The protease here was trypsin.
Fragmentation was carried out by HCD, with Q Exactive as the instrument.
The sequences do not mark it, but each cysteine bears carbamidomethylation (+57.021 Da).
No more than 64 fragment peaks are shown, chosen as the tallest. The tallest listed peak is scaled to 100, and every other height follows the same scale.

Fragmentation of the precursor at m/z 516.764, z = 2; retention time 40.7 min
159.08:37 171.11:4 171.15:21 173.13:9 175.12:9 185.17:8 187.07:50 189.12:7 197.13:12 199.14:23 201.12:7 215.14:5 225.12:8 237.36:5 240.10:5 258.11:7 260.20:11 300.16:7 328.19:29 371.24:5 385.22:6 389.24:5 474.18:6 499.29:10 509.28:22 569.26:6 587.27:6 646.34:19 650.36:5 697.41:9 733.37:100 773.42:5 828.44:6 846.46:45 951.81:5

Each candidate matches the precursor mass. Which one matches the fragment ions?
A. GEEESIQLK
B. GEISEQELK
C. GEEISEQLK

Candidate B, GEISEQELK.

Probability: 0.99
Fragment assignments:
159.08 a2
173.13 int IS-CO
187.07 b2
201.12 int IS
258.11 int EQ
260.20 y2
300.16 b3
389.24 y3
474.18 int SEQE
499.29 y4-H2O
646.34 y5
733.37 y6
828.44 y7-H2O
846.46 y7